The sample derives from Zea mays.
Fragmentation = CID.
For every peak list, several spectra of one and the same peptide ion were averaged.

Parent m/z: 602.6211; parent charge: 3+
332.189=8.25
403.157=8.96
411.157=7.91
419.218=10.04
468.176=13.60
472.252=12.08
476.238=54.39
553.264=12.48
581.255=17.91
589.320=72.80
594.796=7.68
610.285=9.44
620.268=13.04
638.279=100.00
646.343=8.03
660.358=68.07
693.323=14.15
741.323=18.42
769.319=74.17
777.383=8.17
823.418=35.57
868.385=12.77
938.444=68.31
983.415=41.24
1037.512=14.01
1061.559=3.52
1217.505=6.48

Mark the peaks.
  332.189 y4
  403.157 int. GMVD
  411.157 b4
  419.218 y5
  468.176 b5
  476.238 y6
  553.264 a6
  581.255 b6
  589.320 y7
  610.285 a7
  620.268 b7-H2O
  638.279 b7
  660.358 y8
  741.323 a8
  769.319 b8
  823.418 y9
  868.385 b9
  938.444 y10
  983.415 b10
  1037.512 y11
  1217.505 b12

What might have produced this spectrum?
HSADGLGMVDYALGSGGAK
P(correct): 99%

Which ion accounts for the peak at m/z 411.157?
The peak at m/z 411.157 is b4: the first 4 residues (HSAD), charge 1+.

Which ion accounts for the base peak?
The identity of the m/z 638.279 peak is b7: the first 7 residues (HSADGLG), charge 1+.